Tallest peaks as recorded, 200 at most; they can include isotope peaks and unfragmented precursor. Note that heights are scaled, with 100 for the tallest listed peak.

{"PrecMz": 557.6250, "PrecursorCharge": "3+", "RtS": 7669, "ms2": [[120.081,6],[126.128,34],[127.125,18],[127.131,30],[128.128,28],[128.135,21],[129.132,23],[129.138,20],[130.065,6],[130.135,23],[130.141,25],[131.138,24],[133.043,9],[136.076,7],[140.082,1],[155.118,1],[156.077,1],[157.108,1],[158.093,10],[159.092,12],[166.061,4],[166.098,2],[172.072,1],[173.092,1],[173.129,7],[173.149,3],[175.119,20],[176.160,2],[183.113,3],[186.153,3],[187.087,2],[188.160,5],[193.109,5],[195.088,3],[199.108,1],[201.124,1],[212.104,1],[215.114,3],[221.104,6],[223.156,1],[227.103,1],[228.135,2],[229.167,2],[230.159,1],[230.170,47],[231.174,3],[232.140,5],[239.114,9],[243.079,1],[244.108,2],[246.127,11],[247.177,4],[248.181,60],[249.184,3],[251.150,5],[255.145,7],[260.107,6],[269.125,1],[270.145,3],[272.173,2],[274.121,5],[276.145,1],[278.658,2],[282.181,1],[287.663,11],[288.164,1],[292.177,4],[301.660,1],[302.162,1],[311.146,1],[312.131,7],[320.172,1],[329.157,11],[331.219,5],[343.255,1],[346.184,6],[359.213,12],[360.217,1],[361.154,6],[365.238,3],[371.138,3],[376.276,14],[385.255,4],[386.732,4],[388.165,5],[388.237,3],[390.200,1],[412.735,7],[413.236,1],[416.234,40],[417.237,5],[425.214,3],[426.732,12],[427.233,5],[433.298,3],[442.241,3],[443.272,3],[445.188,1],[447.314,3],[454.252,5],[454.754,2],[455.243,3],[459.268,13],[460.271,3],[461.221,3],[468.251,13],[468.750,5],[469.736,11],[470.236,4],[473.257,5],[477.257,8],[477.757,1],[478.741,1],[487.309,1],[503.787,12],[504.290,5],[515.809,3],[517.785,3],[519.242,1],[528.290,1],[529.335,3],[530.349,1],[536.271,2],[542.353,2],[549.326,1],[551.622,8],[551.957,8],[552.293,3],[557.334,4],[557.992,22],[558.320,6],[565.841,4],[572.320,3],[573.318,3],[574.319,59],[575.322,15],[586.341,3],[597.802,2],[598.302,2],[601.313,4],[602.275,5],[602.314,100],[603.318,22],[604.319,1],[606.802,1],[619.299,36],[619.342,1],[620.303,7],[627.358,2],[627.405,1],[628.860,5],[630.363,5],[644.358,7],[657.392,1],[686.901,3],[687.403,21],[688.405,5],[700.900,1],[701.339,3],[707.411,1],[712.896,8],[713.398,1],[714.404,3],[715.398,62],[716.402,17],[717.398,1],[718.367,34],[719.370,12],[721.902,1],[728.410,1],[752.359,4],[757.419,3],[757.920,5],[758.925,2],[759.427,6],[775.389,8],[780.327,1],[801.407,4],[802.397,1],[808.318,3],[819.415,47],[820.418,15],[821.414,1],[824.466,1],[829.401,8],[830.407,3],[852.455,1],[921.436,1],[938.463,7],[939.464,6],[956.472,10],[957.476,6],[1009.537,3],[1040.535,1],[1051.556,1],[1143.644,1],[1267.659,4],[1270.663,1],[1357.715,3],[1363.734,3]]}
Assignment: [+229.1629]-EGWIHTVC[+57.0215]INGR, 99%
Modified residues: a TMT 6/10/11-plex tag on the N-terminus and carbamidomethylation on C8
Monoisotopic mass: 1669.8561 Da
Error: -1.8 ppm
Bonds covered: 11 of 11
Species: Homo sapiens
Neutral mass: 1669.853 Da
Residues the ladder does not order: none
Fragment assignments: reporter 126.128; reporter 127.125; reporter 127.131; reporter 128.128; reporter 128.135; reporter 129.132; reporter 129.138; reporter 130.135; reporter 130.141; reporter 131.138; immonium C(cam) 133.043; y1-H2O 157.108; y1-NH3 158.093; immonium W 159.092; int(NG) 172.072; int(TV-CO) 173.129; y1 175.119; int(TV-H2O) 183.113; int(TV) 201.124; y2-NH3 215.114; int(HT-H2O) 221.104; int(IH-CO) 223.156; int(IN) 228.135; intact tag 230.170; intact tag isotope 231.174; y2 232.140; int(HT) 239.114; int(GW) 244.108; int(C[+57.0215]I-CO) 246.127; int(IH) 251.150; int(VC[+57.0215]) 260.107; int(C[+57.0215]I) 274.121; y3-NH3 329.157; a1 331.219; y3 346.184; b1 359.213; b1 isotope 360.217; int(TVC[+57.0215]) 361.154; int(C[+57.0215]IN) 388.165; a2 388.237; b2 416.234; b2 isotope 417.237; b5²⁺ 426.732; b5²⁺ isotope 427.233; y4-NH3 442.241; int(C[+57.0215]ING) 445.188; y4 459.268; y4 isotope 460.271; b6-H2O²⁺ 468.251; b6-H2O²⁺ isotope 468.750; y8-H2O²⁺ 469.736; y8-H2O²⁺ isotope 470.236; b6²⁺ 477.257; b6²⁺ isotope 477.757; y8²⁺ 478.741; b7-H2O²⁺ 517.785; prec-H2O³⁺ 551.622; prec-H2O³⁺ isotope 551.957; prec-H2O³⁺ 2nd isotope 552.293; a3 574.319; a3 isotope 575.322; b8-H2O²⁺ 597.802; b8-H2O²⁺ isotope 598.302; y5-NH3 602.275; b3 602.314; b3 isotope 603.318; b3 2nd isotope 604.319; b8²⁺ 606.802; y5 619.299; y5 isotope 620.303; a4 687.403; a4 isotope 688.405; y6-NH3 701.339; b4 715.398; b4 isotope 716.402; y6 718.367; y6 isotope 719.370; y7-H2O 801.407; y7 819.415; y7 isotope 820.418; y7 2nd isotope 821.414; a5 824.466; b5 852.455; y8-H2O 938.463; y8-H2O isotope 939.464; y8 956.472; y8 isotope 957.476; y9-H2O 1051.556

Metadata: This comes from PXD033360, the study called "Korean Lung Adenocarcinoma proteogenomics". The sample material stems from Homo sapiens. Experimental condition: material: lung tissue; clinical group: never-smoker lung adenocarcinoma without EGFR or ALK alteration; extract: tryptic peptides, high-pH reversed-phase fraction, global proteome; fraction: 1. Proteins were subjected to digestion with trypsin. Instrument: Q Exactive (fragmentation by HCD).